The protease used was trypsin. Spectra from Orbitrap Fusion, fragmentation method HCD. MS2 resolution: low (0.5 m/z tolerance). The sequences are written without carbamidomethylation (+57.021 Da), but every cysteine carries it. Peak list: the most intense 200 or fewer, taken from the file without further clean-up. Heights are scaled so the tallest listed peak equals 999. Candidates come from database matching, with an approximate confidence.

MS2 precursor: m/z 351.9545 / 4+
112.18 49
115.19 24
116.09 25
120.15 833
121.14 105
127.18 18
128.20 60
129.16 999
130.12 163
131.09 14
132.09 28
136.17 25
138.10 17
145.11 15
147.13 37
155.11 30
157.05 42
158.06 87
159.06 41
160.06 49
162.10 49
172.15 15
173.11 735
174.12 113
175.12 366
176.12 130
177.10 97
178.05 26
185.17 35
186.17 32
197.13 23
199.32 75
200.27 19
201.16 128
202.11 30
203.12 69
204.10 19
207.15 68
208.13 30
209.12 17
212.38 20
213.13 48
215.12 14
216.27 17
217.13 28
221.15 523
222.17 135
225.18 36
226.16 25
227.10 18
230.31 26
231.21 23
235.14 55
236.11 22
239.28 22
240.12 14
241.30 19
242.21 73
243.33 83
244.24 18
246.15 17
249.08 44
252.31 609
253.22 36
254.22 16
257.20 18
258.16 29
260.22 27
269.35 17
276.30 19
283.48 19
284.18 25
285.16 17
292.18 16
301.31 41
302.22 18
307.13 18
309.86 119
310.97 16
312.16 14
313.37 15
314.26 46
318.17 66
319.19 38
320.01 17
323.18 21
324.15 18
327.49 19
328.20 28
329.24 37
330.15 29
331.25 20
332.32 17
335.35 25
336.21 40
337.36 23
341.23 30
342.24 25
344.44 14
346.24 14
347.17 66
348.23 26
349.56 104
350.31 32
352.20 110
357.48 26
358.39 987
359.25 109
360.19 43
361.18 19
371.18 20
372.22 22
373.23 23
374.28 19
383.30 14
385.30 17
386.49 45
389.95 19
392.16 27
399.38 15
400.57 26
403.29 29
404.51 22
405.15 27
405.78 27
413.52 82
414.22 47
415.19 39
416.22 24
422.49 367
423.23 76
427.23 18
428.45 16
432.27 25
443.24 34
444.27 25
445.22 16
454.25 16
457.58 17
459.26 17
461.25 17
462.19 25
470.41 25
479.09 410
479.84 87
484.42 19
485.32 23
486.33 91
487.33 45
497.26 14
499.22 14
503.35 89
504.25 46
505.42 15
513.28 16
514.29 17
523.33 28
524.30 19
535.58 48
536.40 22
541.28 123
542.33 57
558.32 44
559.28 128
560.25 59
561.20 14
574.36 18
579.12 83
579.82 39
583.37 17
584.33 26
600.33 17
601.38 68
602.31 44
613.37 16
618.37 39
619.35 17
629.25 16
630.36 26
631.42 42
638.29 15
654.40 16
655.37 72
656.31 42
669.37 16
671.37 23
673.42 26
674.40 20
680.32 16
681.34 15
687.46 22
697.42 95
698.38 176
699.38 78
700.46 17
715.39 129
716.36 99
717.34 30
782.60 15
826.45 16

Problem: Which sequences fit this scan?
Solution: {"TFSIIKPDATRR": "near certain"}

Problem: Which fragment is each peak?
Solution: 175.12 y(1) +R, 432.27 y(3) +TR, 503.35 y(4) +A, 252.31 y(4)++, 618.37 y(5) +D, 309.86 y(5)++, 715.39 y(6) +P, 358.39 y(6)++, 422.49 y(7)++ +K, 479.09 y(8)++ +I, 579.12 y(10)++ +SI, 249.08 b(2) +TF, 336.21 b(3) +S, 158.06 y(1)-NH3, 486.33 y(4)-NH3, 697.42 y(6)-H2O, 698.38 y(6)-NH3, 221.15 a(2), 120.15 F immonium, 619.35 y(5) M+1, 699.38 y(6)-NH3 M+1

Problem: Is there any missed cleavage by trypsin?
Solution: No cut occurred after R11, so the count is 1.

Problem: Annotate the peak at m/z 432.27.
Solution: You are looking at y(3) at m/z 432.27, which corresponds to the last 3 residues (TRR), charge 1+.